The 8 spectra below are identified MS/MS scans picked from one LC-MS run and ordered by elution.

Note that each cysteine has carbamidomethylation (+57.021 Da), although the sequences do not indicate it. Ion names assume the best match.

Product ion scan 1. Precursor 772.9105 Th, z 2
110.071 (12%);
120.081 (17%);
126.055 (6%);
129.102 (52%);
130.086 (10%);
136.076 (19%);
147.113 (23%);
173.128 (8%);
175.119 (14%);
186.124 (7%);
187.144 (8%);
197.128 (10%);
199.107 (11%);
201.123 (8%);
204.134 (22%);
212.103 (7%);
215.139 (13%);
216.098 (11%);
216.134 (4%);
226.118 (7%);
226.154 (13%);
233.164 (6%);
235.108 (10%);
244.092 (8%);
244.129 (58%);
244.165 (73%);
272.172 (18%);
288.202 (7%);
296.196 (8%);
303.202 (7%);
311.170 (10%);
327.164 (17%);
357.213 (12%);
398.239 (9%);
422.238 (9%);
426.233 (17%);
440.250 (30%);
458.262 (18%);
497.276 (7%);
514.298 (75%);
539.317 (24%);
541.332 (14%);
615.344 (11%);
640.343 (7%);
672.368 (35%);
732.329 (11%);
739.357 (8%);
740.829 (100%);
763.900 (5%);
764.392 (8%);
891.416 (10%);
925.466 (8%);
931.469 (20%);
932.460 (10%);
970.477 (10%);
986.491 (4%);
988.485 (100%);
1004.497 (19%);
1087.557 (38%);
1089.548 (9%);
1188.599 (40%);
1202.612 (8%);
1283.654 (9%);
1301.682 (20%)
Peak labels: y(1) +K = 147.113, y(2) +G = 204.134, y(3) +V = 303.202, y(5) +PN = 514.298, y(6) +T = 615.344, y(7) +G = 672.368, y(9) +CV = 931.469, y(10) +G = 988.485, y(11) +V = 1087.557, y(12) +T = 1188.599, y(13) +L = 1301.682, b(3) +SGV = 244.129, b(4) +L = 357.213, b(5) +T = 458.262, y(1)-18 = 129.102, y(1)-17 = 130.086, y(2)-18 = 186.124, y(5)-17 = 497.276, y(10)-18 = 970.477, b(3)-18 = 226.118, b(5)-18 = 440.250, b(6)-18 = 539.317, a(3) = 216.134, precursor-18^2 = 763.900, precursor-17^2 = 764.392, int. TV-28 = 173.128, int. LT-28 = 187.144, int. LT-18 = 197.128, int. TP = 199.107, int. TV = 201.123, int. PN = 212.103, int. LT = 215.139, int. PNV = 311.170
Peptide call: SGVLTVGCVGTPNVGK
ID confidence: confident
Next best: none
Calculated mass: 1543.8028 Da
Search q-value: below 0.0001
Precursor neutral mass: 1543.806 Da

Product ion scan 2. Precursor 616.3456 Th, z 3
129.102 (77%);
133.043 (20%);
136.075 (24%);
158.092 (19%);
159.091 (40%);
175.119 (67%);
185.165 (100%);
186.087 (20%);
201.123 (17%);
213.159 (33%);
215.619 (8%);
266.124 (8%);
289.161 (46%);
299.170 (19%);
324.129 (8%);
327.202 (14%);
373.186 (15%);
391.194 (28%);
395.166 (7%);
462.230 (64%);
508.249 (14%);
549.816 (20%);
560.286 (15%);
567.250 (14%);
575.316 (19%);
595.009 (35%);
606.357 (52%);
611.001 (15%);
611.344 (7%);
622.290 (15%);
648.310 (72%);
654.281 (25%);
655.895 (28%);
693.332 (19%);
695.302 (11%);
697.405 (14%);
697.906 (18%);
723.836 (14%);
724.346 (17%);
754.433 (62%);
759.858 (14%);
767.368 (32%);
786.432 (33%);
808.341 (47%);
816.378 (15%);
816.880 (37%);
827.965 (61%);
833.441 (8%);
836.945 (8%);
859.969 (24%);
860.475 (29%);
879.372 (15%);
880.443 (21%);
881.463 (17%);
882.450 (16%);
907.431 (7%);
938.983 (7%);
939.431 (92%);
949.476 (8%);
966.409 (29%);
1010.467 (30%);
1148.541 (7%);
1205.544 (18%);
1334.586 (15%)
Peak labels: y(1) +R = 175.119, y(9)^2 = 549.816, y(10)^2 +I = 606.357, y(11)^2 +V = 655.895, y(13)^2 +NM[Oxidation] = 786.432, y(14)^2 +F = 859.969, y(1)-17 = 158.092, y(13)-64^2 = 754.433, y(14)-64^2 = 827.965, b(3)-17 = 373.186, precursor-64^3 = 595.009, y(14)^2 isotope = 860.475
Peptide call: KFNM[Oxidation]VIISPILERDR
ID confidence: fairly confident
Next best: none
Calculated mass: 1846.0135 Da
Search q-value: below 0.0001
Protein match: Beta-ureidopropionase (100114526, A0A7M7G229)
Location: 162-176
Precursor neutral mass: 1846.015 Da
Probable second peptide in the scan: VLNAIEGHAPFQYDNR (3+, m/z 615.31): b(2) = 213.159, y(2) = 289.161, b(3) = 327.202, y(4) = 567.250, y(7) = 939.431, y(8) = 1010.467

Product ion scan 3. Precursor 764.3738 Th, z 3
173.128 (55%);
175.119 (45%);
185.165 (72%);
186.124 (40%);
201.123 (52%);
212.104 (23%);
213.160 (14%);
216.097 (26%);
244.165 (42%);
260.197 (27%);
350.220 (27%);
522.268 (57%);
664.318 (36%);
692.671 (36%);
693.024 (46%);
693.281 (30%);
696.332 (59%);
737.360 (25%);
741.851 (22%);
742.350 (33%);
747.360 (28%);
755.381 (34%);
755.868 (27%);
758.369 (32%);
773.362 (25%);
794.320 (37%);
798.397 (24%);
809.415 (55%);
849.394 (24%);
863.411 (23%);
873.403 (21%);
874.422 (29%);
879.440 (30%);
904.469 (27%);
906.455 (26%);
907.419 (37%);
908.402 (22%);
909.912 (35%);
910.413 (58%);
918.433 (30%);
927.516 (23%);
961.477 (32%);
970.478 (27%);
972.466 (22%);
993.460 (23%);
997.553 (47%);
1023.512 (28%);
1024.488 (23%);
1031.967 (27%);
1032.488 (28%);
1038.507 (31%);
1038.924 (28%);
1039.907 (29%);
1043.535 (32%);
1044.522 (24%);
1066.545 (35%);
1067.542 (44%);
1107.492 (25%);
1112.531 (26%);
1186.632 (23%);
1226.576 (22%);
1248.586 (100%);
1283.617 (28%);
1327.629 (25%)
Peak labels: y(1) +R = 175.119, y(6) = 696.332, y(7) +L = 809.415, y(9) +PH = 1043.535, y(9)^2 = 522.268, b(2) +LS = 201.123, b(9) = 873.403, b(10) +V = 972.466, b(12) +FE = 1248.586, b(14)^2 +PH = 741.851, b(15)^2 +L = 798.397, b(13)-18 = 1327.629, b(13)-18^2 = 664.318, a(2) = 173.128, int. SAG = 216.097, b(14)^2 isotope = 742.350
Peptide call: LSSAGDRADVFEPHLSGFETR
ID confidence: fairly confident
Next best: none
Calculated mass: 2290.0978 Da
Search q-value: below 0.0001
Protein match: Golgi resident protein GCP60 (100121026, A0A7M7G640)
Location: 31-51
Precursor neutral mass: 2290.100 Da

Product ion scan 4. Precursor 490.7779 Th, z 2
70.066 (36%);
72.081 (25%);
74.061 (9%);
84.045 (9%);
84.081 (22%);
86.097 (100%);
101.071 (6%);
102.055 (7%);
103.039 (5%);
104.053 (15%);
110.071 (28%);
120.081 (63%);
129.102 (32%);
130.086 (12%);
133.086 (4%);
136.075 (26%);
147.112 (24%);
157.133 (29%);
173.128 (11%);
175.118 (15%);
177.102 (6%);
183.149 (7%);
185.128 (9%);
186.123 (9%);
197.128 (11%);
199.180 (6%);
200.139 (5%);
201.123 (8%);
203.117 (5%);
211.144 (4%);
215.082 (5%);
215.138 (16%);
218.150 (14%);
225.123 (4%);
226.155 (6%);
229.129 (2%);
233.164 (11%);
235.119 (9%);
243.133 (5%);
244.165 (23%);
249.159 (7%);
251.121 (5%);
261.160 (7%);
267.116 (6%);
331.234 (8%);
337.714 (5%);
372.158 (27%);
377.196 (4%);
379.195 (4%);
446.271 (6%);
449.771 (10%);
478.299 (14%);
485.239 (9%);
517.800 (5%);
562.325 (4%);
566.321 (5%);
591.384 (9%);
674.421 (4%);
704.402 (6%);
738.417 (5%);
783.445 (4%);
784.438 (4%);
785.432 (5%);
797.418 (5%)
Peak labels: y(1) +K = 147.112, y(2) +A = 218.150, y(3) +L = 331.234, y(4) +F = 478.299, y(5) +I = 591.384, y(6) +M[Oxidation] = 738.417, b(2) +EL = 243.133, y(1)-18 = 129.102, y(1)-17 = 130.086, y(2)-18 = 200.139, y(2)-17 = 201.123, y(6)-64 = 674.421, b(2)-18 = 225.123, b(3)-18 = 372.158, b(4)-18 = 485.239, a(1) = 102.055, a(2) = 215.138, int. LA-28 = 157.133, int. LA = 185.128, int. IF-28 = 233.164, int. IF = 261.160, imm. E-18 = 84.045, imm. K-17 = 84.081, imm. L/I = 86.097, imm. M = 104.053, imm. F = 120.081
Peptide call: ELM[Oxidation]IFLAK
ID confidence: confident
Next best: none
Calculated mass: 979.5412 Da
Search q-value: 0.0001
Protein match: Peptidase M14 domain-containing protein (A0A7M7QXF9)
Location: 104-111
Precursor neutral mass: 979.541 Da

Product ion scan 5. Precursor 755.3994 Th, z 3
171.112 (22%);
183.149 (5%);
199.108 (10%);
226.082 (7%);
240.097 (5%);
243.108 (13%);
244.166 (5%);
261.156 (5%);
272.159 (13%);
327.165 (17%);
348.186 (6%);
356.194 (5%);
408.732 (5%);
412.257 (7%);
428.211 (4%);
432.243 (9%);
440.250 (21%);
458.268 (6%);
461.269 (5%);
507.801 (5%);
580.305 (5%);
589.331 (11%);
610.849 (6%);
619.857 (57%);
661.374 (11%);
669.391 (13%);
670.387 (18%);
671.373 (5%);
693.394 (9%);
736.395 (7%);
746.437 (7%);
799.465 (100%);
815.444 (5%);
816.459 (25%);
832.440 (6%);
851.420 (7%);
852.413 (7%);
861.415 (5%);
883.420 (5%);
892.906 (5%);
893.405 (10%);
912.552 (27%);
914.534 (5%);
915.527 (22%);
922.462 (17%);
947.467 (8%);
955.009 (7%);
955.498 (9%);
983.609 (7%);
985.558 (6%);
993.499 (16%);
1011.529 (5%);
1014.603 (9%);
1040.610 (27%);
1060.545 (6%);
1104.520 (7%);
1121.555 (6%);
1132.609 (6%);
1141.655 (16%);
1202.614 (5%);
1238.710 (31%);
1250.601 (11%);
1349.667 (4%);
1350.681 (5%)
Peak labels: y(6) = 736.395, y(7) +D = 851.420, y(8) +A = 922.462, y(9) +A = 993.499, y(10) +Q = 1121.555, y(11) +E = 1250.601, y(12) +V = 1349.667, b(6) = 669.391, b(7) +F = 816.459, b(7)^2 = 408.732, b(8) +V = 915.527, b(8)^2 = 458.268, b(9) +V = 1014.603, b(9)^2 = 507.801, y(10)-17 = 1104.520, int. QADI = 428.211, y(12) isotope = 1350.681
Peptide call: KQADIIFVVEQAADNEKAFK
ID confidence: fairly confident
Next best: none
Calculated mass: 2263.1848 Da
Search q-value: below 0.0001
Protein match: Apolipophorins (100120378, A0A7M7G5E8)
Location: 3076-3095
Precursor neutral mass: 2263.176 Da

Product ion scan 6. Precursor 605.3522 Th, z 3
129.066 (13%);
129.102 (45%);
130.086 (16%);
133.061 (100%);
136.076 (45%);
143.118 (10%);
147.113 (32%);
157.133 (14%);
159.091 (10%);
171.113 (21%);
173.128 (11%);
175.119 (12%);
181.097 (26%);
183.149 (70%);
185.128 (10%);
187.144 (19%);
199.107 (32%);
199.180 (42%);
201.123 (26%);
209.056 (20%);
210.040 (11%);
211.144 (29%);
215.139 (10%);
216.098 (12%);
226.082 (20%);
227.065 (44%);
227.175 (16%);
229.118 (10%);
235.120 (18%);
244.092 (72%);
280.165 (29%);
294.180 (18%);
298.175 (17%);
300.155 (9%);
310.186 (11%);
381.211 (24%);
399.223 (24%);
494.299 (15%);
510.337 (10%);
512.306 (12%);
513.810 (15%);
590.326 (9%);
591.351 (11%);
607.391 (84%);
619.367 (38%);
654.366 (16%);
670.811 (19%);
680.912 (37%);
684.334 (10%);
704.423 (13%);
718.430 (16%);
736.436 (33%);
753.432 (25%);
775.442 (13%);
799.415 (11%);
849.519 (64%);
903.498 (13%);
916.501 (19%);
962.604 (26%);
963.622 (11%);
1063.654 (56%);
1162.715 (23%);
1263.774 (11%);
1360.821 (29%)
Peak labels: y(1) +K = 147.113, y(3)^2 +LL = 187.144, y(4) +H = 510.337, y(5) +P = 607.391, y(6) +E = 736.436, y(7) +L = 849.519, y(8) +I = 962.604, y(9) +T = 1063.654, y(10) +V = 1162.715, y(11) +T = 1263.774, y(12) +P = 1360.821, y(12)^2 = 680.912, b(2) +DQ = 244.092, y(1)-18 = 129.102, y(1)-17 = 130.086, y(6)-18 = 718.430, b(2)-18 = 226.082, b(2)-17 = 227.065, a(2) = 216.098, int. PTV-18 = 280.165, int. PTV = 298.175, int. PTVT = 399.223, int. PTVTI = 512.306
Peptide call: DQPLPTVTILEPHLLK
ID confidence: confident
Next best: none
Calculated mass: 1813.0349 Da
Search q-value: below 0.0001
Precursor neutral mass: 1813.035 Da

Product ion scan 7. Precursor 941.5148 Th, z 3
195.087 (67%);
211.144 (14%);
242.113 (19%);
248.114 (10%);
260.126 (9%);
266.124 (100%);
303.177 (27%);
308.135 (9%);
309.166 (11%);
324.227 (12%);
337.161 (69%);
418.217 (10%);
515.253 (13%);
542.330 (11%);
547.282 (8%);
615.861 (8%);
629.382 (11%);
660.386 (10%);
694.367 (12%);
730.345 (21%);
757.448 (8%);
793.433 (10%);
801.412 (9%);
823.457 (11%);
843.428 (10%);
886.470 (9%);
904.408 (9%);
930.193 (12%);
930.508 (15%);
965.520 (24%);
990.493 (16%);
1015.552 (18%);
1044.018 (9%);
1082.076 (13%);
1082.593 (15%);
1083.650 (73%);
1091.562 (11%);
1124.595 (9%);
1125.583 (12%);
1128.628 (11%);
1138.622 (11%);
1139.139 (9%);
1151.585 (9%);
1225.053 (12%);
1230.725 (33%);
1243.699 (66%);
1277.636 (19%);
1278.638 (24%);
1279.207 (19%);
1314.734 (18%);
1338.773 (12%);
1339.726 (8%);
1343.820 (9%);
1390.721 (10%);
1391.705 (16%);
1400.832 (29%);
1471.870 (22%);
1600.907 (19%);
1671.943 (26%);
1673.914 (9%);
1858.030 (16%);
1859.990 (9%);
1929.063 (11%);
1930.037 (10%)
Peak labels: y(6) = 757.448, y(9) +PTK = 1083.650, y(9)^2 = 542.330, y(10) +F = 1230.725, y(10)^2 = 615.861, y(11) +L = 1343.820, y(12) +G = 1400.832, y(13) +A = 1471.870, y(14) +E = 1600.907, y(15) +A = 1671.943, y(16) +W = 1858.030, y(17) +A = 1929.063, y(19)^2 +YA = 1082.076, y(20)^2 +L = 1138.622, y(22)^2 +PI = 1243.699, y(23)^2 +A = 1279.207, y(24)^2 +A = 1314.734, b(2) +GH = 195.087, b(3) +A = 266.124, b(4) +A = 337.161, b(7) +PIL = 660.386, b(8) +Y = 823.457, b(10) +AA = 965.520, b(11) +W = 1151.585, b(3)-18 = 248.114, a(4) = 309.166, int. PI = 211.144, int. PIL = 324.227
Peptide call: GHAAPILYAAWAEAGLFPTKELLNLR
ID confidence: confident
Next best: none
Calculated mass: 2821.5279 Da
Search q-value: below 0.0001
Protein match: transketolase (100115215, A0A7M7G1J0)
Location: 76-101
Precursor neutral mass: 2821.523 Da

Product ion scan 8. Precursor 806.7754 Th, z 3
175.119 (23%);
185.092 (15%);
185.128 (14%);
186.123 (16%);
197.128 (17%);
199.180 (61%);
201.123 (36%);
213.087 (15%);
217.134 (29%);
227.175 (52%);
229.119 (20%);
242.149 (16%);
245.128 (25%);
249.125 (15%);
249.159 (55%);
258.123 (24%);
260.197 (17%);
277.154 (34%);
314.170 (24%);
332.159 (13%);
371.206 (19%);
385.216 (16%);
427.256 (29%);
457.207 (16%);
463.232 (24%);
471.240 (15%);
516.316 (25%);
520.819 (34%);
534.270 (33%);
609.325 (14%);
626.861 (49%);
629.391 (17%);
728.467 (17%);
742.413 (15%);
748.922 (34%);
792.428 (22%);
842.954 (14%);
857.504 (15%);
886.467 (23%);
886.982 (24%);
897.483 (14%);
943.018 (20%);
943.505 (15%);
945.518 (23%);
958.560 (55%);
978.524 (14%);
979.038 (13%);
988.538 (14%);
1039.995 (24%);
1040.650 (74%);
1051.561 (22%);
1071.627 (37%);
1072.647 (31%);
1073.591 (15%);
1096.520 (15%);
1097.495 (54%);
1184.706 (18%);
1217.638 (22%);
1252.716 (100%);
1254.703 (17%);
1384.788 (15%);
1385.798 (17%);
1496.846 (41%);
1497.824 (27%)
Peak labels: y(2) +LK = 260.197, y(9)^2 = 520.819, y(11) +PD = 1252.716, y(11)^2 = 626.861, y(13) +PF = 1496.846, y(13)^2 = 748.922, y(14)^2 +S = 792.428, y(15)^2 +T = 842.954, y(16)^2 +S = 886.467, y(17)^2 +L = 943.018, y(18)^2 +A = 978.524, b(2) +YL = 277.154, b(3) +W = 463.232, b(4) +A = 534.270, a(2) = 249.159, int. SPF = 332.159, int. LWA = 371.206, int. PFPD = 457.207
Peptide call: YLWALSTSPFPDPDIIKDVLK
ID confidence: fairly confident
Next best: none
Calculated mass: 2417.2882 Da
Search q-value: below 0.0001
Protein match: Vitellogenin domain-containing protein (A0A7M7GF21)
Location: 386-406
Precursor neutral mass: 2417.304 Da

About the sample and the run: Organism of origin: Nasonia vitripennis. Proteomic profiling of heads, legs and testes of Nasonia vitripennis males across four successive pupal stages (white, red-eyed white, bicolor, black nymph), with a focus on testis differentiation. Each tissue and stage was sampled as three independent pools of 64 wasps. For digestion, trypsin was used. The mass spectrometer used for acquisition was Q Exactive HF.